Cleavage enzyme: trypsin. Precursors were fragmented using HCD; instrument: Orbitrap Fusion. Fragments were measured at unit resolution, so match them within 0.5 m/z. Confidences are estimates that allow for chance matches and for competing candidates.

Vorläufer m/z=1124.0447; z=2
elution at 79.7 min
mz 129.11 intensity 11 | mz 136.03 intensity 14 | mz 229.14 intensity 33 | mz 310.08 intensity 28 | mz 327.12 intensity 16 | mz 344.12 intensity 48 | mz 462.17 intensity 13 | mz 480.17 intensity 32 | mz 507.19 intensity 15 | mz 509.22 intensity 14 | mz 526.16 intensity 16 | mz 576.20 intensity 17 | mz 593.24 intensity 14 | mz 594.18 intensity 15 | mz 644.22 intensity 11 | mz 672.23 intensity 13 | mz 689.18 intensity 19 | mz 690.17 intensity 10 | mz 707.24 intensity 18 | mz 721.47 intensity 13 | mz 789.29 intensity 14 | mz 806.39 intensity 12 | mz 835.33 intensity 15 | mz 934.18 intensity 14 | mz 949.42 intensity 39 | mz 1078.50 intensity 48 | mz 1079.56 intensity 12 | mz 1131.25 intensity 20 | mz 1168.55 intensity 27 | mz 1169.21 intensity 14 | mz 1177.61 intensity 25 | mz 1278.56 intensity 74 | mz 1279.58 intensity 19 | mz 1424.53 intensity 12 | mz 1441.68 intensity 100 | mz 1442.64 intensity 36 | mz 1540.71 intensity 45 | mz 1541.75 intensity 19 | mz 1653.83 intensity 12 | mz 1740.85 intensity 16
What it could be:
- NNDYSLVYTVENNQLGLYK (prob. 90%)
PTMs: none
Molecular formula: C100H151N25O34
Precursor mass error: -4.8 ppm
Explained intensity: 84%
Backbone bonds with an ion: 14 of 18
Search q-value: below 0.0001
Residues whose order the peaks leave open: N13-Q14, G16-L17, Y18-K19
Peak identities:
310.08  y2
480.17  y4
593.24  y5
835.33  y7
949.42  y8
1078.50  y9
1177.61  y10
1278.56  y11
1441.68  y12
1540.71  y13
1653.83  y14
1740.85  y15
229.14  b2
344.12  b3
507.19  b4
594.18  b5
707.24  b6
806.39  b7
129.11  y1-H2O
462.17  y4-H2O
327.12  b3-NH3
689.18  b6-H2O
789.29  b7-NH3
576.20  b5-H2O or y5-NH3
721.47  y6 or y12++
136.03  imm. Y
1079.56  y9 isotope
1279.58  y11 isotope
1442.64  y12 isotope
1541.75  y13 isotope